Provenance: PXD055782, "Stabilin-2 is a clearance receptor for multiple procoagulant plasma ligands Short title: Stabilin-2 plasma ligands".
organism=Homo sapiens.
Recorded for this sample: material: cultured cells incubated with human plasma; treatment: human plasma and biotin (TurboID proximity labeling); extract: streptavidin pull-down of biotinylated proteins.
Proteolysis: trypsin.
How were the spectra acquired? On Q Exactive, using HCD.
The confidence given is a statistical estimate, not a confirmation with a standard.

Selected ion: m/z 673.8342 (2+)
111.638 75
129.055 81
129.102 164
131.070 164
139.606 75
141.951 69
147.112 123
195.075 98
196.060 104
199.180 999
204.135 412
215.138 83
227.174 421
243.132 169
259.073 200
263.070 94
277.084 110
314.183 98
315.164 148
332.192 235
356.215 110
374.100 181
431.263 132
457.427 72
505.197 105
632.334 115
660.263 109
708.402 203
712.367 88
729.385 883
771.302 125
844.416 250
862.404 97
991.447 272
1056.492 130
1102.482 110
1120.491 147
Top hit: ILEM[Oxidation]DPSNVQGK - high
Intensity explained: 79% | Protein match: Protein O-mannosyl-transferase TMTC3 (TMTC3, Q6ZXV5) | Protein positions: 764-775 | Taxon: Homo sapiens | Order not fixed by the main ion series: S7-N8
Labelled peaks:
- 199.180: a2
- 729.385: y7
- 227.174: b2
- 204.135: y2
- 991.447: y9
- 844.416: y8
- 332.192: y3
- 259.073: internal-EM[Oxidation]-H2O
- 243.132: internal-LE
- 129.102: y1-H2O
- 315.164: y3-NH3
- 1120.491: y10
- 431.263: y4
- 1056.492: y10-CH4SO
- 147.112: y1
- 632.334: y6
- 277.084: internal-EM[Oxidation]
- 1102.482: y10-H2O
- 356.215: b3
- 505.197: internal-LEM[Oxidation]D
- 314.183: y3-H2O
- 263.070: internal-M[Oxidation]D
- 712.367: y7-NH3
- 215.138: internal-LE-CO